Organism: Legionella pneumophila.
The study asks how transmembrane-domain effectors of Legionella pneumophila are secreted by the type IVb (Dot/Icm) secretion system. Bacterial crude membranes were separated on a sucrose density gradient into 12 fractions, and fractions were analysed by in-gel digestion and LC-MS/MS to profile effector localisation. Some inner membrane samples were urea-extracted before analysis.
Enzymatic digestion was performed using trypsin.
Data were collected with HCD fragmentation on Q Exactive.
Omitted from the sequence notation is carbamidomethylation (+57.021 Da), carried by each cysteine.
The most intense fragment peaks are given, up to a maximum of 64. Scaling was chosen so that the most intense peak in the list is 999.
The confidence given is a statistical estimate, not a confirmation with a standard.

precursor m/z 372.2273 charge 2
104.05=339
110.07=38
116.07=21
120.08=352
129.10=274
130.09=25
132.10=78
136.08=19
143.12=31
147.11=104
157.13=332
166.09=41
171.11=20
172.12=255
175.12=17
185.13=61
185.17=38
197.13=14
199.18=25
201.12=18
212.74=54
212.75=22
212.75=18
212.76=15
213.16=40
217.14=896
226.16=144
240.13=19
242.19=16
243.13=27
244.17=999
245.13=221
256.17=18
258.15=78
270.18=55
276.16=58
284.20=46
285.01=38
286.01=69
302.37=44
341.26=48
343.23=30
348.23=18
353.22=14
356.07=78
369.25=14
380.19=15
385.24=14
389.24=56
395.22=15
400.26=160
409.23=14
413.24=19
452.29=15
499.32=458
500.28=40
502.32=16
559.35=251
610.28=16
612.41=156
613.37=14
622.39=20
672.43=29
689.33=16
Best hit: MLVGVPK (0.99)
Modifications: none; Formula: C34H62N8O8S; Error: -1.5 ppm; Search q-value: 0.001; Neutral mass: 742.440 Da; Order not shown by the fragments: none
Ion assignments: 104.05 imm M, 129.10 y1-H2O, 130.09 y1-NH3, 147.11 y1, 185.17 int. LV-CO, 197.13 int. VP, 213.16 int. LV, 217.14 a2, 226.16 y2-H2O, 244.17 y2, 245.13 b2, 256.17 int. VGV, 270.18 int. LVG, 343.23 y3, 353.22 int. VGVP, 369.25 int. LVGV, 400.26 y4, 499.32 y5, 612.41 y6